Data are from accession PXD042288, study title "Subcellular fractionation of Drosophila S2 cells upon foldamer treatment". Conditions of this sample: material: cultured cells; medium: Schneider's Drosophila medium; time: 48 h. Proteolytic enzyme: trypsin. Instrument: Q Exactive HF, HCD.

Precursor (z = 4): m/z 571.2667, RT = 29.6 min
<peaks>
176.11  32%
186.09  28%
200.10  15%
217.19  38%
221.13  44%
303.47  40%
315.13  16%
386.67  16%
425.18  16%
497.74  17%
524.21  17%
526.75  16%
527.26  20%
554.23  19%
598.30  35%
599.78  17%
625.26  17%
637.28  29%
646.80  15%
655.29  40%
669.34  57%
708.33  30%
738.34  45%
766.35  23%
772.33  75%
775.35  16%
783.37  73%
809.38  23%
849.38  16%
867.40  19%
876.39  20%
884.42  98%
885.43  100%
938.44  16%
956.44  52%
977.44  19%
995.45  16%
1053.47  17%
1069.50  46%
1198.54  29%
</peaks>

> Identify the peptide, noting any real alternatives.
FTADHEALAQEGQTNAANHEK
Est. probability: 99%

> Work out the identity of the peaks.
* 527.26 = y4
* 598.30 = y5 +A
* 200.10 = y5+++
* 669.34 = y6 +A
* 783.37 = y7 +N
* 884.42 = y8 +T
* 1069.50 = y10 +GQ
* 1198.54 = y11 +E
* 599.78 = y11++
* 772.33 = b7
* 885.43 = b8 +L
* 956.44 = b9 +A
* 766.35 = y7-NH3
* 995.45 = y9-NH3
* 497.74 = y9-H2O++
* 526.75 = y10-NH3++
* 655.29 = y12-NH3++
* 554.23 = b5-H2O
* 867.40 = b8-H2O
* 938.44 = b9-H2O
* 221.13 = a2
* 186.09 = int(GQ)
* 315.13 = int(QEG)
* 425.18 = int(TADH)

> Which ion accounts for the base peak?
That's b8 at m/z 885.43, in other words the first 8 residues (FTADHEAL), charge 1+.

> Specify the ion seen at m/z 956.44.
You are looking at b9 at m/z 956.44, which corresponds to the first 9 residues (FTADHEALA), charge 1+.